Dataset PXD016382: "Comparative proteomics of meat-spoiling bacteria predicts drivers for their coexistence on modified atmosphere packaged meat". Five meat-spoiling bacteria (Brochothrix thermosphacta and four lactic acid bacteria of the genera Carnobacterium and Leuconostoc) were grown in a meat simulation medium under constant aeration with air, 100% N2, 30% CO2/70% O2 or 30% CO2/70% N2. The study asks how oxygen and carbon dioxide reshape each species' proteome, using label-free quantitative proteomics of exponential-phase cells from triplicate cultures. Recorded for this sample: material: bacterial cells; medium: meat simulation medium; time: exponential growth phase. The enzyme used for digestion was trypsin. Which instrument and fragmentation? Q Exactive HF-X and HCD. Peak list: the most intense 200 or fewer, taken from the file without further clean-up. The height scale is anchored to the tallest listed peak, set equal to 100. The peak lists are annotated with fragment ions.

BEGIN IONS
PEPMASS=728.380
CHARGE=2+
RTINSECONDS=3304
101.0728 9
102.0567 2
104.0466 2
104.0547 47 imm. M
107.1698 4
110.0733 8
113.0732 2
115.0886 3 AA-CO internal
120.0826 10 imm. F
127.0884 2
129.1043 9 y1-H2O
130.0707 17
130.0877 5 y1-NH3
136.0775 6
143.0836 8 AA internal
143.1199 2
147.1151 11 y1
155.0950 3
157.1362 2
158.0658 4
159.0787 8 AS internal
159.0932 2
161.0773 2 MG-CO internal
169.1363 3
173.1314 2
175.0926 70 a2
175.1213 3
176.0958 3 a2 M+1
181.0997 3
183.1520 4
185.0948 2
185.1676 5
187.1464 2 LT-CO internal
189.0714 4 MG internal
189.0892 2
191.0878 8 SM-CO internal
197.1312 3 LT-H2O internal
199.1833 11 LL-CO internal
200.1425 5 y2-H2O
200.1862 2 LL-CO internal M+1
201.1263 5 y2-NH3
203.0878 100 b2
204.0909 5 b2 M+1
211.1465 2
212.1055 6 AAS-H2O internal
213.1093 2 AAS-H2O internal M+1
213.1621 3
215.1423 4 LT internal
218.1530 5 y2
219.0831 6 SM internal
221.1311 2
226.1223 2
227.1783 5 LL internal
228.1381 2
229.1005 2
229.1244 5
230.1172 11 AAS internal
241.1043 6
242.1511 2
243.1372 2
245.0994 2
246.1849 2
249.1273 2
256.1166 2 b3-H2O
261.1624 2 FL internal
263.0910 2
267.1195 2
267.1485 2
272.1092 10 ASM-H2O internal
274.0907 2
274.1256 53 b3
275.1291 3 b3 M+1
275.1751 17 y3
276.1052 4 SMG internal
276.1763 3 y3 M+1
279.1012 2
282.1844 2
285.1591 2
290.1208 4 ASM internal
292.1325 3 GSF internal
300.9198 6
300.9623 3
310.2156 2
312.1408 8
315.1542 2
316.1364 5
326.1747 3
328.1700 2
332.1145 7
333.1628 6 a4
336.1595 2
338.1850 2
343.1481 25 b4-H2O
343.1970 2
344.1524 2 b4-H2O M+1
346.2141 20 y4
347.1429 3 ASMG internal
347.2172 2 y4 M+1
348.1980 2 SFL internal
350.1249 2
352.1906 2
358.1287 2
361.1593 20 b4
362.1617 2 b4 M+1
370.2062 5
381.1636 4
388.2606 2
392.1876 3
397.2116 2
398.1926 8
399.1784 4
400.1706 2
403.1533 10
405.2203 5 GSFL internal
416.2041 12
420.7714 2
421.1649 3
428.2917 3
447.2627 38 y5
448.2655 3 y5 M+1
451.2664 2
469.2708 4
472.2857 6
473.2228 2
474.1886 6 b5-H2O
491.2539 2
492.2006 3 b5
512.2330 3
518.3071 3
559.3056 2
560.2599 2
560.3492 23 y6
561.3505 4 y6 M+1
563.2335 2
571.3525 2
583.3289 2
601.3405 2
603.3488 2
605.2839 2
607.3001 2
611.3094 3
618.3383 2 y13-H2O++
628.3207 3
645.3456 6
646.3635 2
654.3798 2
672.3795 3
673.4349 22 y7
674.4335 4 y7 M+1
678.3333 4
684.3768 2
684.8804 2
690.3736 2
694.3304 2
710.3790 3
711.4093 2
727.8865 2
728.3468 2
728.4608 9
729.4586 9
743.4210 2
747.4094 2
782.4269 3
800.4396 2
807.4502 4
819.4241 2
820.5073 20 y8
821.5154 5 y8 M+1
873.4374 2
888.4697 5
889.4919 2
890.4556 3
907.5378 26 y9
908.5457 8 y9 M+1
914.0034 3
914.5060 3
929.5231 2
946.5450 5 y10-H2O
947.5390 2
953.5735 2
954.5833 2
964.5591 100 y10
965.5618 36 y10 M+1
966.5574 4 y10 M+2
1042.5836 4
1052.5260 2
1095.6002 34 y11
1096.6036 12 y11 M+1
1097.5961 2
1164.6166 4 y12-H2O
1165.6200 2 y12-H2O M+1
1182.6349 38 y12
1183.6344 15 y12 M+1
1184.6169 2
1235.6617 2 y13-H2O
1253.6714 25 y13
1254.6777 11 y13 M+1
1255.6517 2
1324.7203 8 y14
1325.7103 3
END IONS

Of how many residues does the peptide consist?
Number of residues: 15.

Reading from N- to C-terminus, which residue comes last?
Lysine (K).

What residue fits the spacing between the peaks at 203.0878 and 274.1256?
A residue mass of 71.0371, that of alanine (A), matches the observed gap of 71.0378.

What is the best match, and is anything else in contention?
1. MAASMGSFLLTAGAK (confidence 0.99)

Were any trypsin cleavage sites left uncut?
No, none.

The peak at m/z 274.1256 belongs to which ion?
What appears at m/z 274.1256 is b3, namely the first 3 residues (MAA), charge 1+.

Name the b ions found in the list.
b2, b3, b4 and b5.